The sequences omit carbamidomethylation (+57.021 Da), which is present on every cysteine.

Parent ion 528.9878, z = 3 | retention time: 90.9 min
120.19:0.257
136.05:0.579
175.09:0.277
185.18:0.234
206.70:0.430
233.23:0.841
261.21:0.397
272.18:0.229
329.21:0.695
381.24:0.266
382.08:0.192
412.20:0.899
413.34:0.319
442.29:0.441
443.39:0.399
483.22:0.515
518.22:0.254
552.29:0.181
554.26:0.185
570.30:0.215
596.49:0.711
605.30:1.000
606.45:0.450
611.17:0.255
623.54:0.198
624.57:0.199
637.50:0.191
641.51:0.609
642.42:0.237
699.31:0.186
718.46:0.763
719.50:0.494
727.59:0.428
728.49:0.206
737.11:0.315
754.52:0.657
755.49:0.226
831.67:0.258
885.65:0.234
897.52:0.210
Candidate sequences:
#1 VIGQTAAILLYLGPR	99%
Calculated monoisotopic mass: 1583.9399 Da
Precursor mass error: +1.0 ppm
Bond coverage: 9 of 14
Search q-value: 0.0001
Residues whose order the peaks leave open: V1-A6
Identified fragments: [(175.09, "y1"), (272.18, "y2"), (329.21, "y3"), (442.29, "y4"), (605.30, "y5"), (718.46, "y6"), (831.67, "y7"), (570.30, "b6"), (641.51, "b7"), (754.52, "b8"), (381.24, "b4-NH3"), (552.29, "b6-H2O"), (185.18, "a2"), (136.05, "immonium Y"), (606.45, "y5 M+1"), (642.42, "b7 M+1"), (755.49, "b8 M+1")]

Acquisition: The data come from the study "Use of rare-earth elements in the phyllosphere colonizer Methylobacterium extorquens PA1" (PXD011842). The analysed material came from Methylorubrum extorquens PA1. Recorded for this sample: strain: PA1; material: bacterial cells; setting: in planta (Arabidopsis thaliana phyllosphere). Proteins were proteolysed with trypsin. The fragmentation method was HCD, and the measurements were made on Orbitrap Fusion. MS2 resolution: low (0.5 m/z tolerance).